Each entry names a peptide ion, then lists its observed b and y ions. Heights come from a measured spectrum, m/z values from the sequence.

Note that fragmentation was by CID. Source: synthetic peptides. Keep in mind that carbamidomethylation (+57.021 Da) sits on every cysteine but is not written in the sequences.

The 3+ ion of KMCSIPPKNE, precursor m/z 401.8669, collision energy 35
392.714 1.000 y7²⁺; 528.770 0.884 b9²⁺; 292.656 0.791 y5²⁺; 390.198 0.600 y3; 584.304 0.515 y5; 487.251 0.394 y4;
620.289 0.338 b5; 538.249 0.316 y9²⁺; 359.175 0.271 b6²⁺; 310.648 0.265 b5²⁺; 420.173 0.221 b3; 148.060 0.196 y1;
254.106 0.151 b4²⁺; 507.205 0.116 b4; 349.198 0.093 y6²⁺; 471.749 0.064 b8²⁺; 260.143 0.030 b2; 407.701 0.019 b7²⁺;
244.129 0.018 y4²⁺; 262.103 0.012 y2; 814.395 0.009 b7; 195.603 0.006 y3²⁺; 942.490 0.002 b8

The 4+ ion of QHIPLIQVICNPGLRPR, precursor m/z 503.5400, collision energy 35
541.798 1.000 y9²⁺; 591.332 0.940 y10²⁺; 485.256 0.902 y8²⁺; 465.282 0.595 b8²⁺; 655.362 0.594 y11²⁺; 415.748 0.536 b7²⁺;
437.243 0.356 y11³⁺; 361.534 0.238 y9³⁺; 589.346 0.224 b5; 351.719 0.187 b6²⁺; 474.938 0.145 y12³⁺; 702.430 0.135 b6;
521.824 0.128 b9²⁺; 394.557 0.115 y10³⁺; 830.488 0.078 b7; 476.262 0.066 b4; 405.241 0.056 y7²⁺; 929.557 0.032 b8;
601.839 0.032 b10²⁺; 707.387 0.025 b12²⁺; 582.678 0.023 y15³⁺; 628.365 0.022 y16³⁺; 323.840 0.021 y8³⁺; 512.633 0.020 y13³⁺;
175.119 0.020 y1; 348.219 0.019 y6²⁺; 379.209 0.018 b3; 613.014 0.017 b16³⁺; 272.172 0.016 y2; 295.176 0.015 b5²⁺;
580.663 0.014 b15³⁺; 428.273 0.013 y3; 711.904 0.011 y12²⁺; 598.378 0.009 y5; 266.125 0.007 b2; 809.474 0.007 y7;
200.131 0.006 y5³⁺; 870.491 0.005 b15²⁺; 214.640 0.004 y3²⁺; 271.182 0.004 y4²⁺; 1042.641 0.002 b9; 190.108 0.002 b3²⁺;
792.440 0.002 b14²⁺; 768.446 0.001 y13²⁺; 181.124 0.001 y4³⁺; 919.017 0.001 b16²⁺

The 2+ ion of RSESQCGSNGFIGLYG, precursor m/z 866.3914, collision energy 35
747.344 1.000 b14²⁺; 1323.575 0.500 b12; 662.291 0.270 b12²⁺; 1210.491 0.208 b11; 522.292 0.176 y5; 748.304 0.174 b6;
726.382 0.154 y7; 805.326 0.152 b7; 690.802 0.144 b13²⁺; 588.274 0.129 b5; 1144.509 0.118 y11; 1380.596 0.102 b13;
532.215 0.097 b10²⁺; 1493.680 0.090 b14; 409.208 0.086 y4; 892.358 0.078 b8; 1006.401 0.076 b9; 460.215 0.053 b4;
1063.422 0.052 b10; 984.479 0.050 y10; 669.361 0.045 y6; 927.457 0.040 y9; 605.749 0.039 b11²⁺; 503.704 0.038 b9²⁺;
373.183 0.036 b3; 1488.642 0.031 y14; 352.187 0.016 y3; 1272.568 0.014 y12; 1359.600 0.006 y13

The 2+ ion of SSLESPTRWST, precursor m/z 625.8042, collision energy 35
566.275 1.000 b10²⁺; 747.378 0.552 y6; 834.410 0.510 y7; 858.432 0.381 b8; 1044.511 0.280 b9; 538.772 0.197 y9²⁺;
417.198 0.188 b4; 504.230 0.158 b5; 963.453 0.153 y8; 393.177 0.120 y3; 522.759 0.107 b9²⁺; 1131.543 0.068 b10;
549.278 0.036 y4; 207.098 0.033 y2; 288.155 0.033 b3; 702.330 0.032 b7; 650.326 0.026 y5; 1076.537 0.026 y9;
582.288 0.015 y10²⁺; 482.230 0.014 y8²⁺; 601.283 0.014 b6; 374.193 0.002 y6²⁺

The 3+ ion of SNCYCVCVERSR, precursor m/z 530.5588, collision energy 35
694.797 1.000 y10²⁺; 614.782 0.623 y9²⁺; 403.701 0.120 y6²⁺; 453.235 0.095 y7²⁺; 525.176 0.075 b4; 202.082 0.063 b2;
362.113 0.050 b3; 533.250 0.041 y8²⁺; 418.252 0.020 y3; 323.685 0.017 y5²⁺; 664.763 0.011 b10²⁺; 751.818 0.009 y11²⁺;
274.151 0.008 y4²⁺; 262.151 0.005 y2; 209.630 0.005 y3²⁺; 685.207 0.004 b5; 175.119 0.003 y1; 806.394 0.003 y6;
784.275 0.002 b6; 547.295 0.002 y4; 646.363 0.002 y5; 944.306 0.001 b7; 905.462 0.001 y7; 1172.417 0.001 b9;
1043.374 0.001 b8

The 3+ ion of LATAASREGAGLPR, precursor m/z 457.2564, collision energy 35
593.320 1.000 y12²⁺; 507.278 0.374 y10²⁺; 471.759 0.219 y9²⁺; 542.797 0.218 y11²⁺; 442.277 0.130 y4; 185.128 0.096 b2;
628.839 0.077 y13²⁺; 428.243 0.054 y8²⁺; 428.250 0.054 b5; 286.176 0.048 b3; 464.746 0.042 b10²⁺; 429.227 0.039 b9²⁺;
400.717 0.033 b8²⁺; 570.336 0.027 y6; 357.213 0.026 b4; 272.172 0.026 y2; 493.257 0.023 b11²⁺; 513.314 0.021 y5;
549.799 0.019 b12²⁺; 385.256 0.016 y3; 336.195 0.012 b7²⁺; 699.378 0.012 y7; 598.325 0.012 b13²⁺; 257.161 0.009 y5²⁺;
350.193 0.007 y7²⁺; 515.282 0.007 b6; 800.426 0.006 b8; 857.448 0.005 b9; 221.642 0.004 y4²⁺; 671.383 0.004 b7;
175.119 0.002 y1; 285.672 0.001 y6²⁺; 985.506 0.001 b11; 928.485 0.001 b10; 1098.590 0.001 b12

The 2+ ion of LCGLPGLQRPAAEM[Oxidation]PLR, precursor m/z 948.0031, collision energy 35
1363.715 1.000 b13; 900.461 0.267 y8; 995.545 0.261 b9; 811.446 0.235 y15²⁺; 532.291 0.218 y4; 331.143 0.145 b3;
677.867 0.136 y12²⁺; 1720.887 0.133 b16; 891.461 0.131 y16²⁺; 782.935 0.122 y14²⁺; 1510.750 0.095 b14; 385.256 0.071 y3;
546.803 0.069 b10²⁺; 860.947 0.065 b16²⁺; 803.408 0.062 y7; 839.444 0.056 b8; 1163.635 0.046 b11; 1234.672 0.046 b12;
711.386 0.045 b7; 661.334 0.042 y5; 732.371 0.040 y6; 541.280 0.035 b5; 498.276 0.034 b9²⁺; 1184.620 0.033 y10;
444.228 0.032 b4; 682.361 0.031 b13²⁺; 1056.562 0.026 y9; 582.321 0.022 b11²⁺; 1092.598 0.021 b10; 649.356 0.021 y11²⁺;
804.405 0.021 b15²⁺; 1621.884 0.021 y15; 1607.803 0.020 b15; 598.302 0.020 b6; 1297.704 0.012 y11; 450.734 0.008 y8²⁺;
274.122 0.007 b2; 288.203 0.004 y2; 1451.779 0.003 y13

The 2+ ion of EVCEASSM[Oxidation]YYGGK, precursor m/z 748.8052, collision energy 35
908.382 1.000 y8; 634.750 0.870 y11²⁺; 979.419 0.574 y9; 821.350 0.538 y7; 1108.462 0.300 y10; 587.282 0.276 y5;
424.219 0.247 y4; 261.156 0.220 y3; 1236.455 0.212 b10; 734.318 0.180 y6; 589.229 0.151 b5; 1268.492 0.100 y11;
1073.391 0.091 b9; 676.261 0.090 b6; 518.192 0.071 b4; 910.328 0.066 b8; 389.149 0.050 b3; 1293.476 0.050 b11;
1350.498 0.032 b12; 684.284 0.022 y12²⁺; 490.213 0.014 y9²⁺; 763.293 0.013 b7; 554.734 0.011 y10²⁺; 411.179 0.008 y7²⁺;
229.118 0.006 b2; 454.695 0.003 y8²⁺

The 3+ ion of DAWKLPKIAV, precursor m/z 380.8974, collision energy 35
477.810 1.000 y8²⁺; 512.303 0.461 b9²⁺; 527.355 0.440 y5; 187.071 0.291 b2; 501.246 0.273 b4; 307.668 0.256 b5²⁺;
264.181 0.226 y5²⁺; 373.151 0.094 b3; 476.784 0.071 b8²⁺; 614.330 0.067 b5; 251.126 0.049 b4²⁺; 118.086 0.040 y1;
320.723 0.027 y6²⁺; 420.242 0.024 b7²⁺; 189.123 0.020 y2; 356.195 0.019 b6²⁺; 302.207 0.015 y3; 430.302 0.014 y4;
640.439 0.012 y6; 384.771 0.003 y7²⁺; 711.382 0.002 b6; 839.477 0.001 b7; 768.534 0.001 y7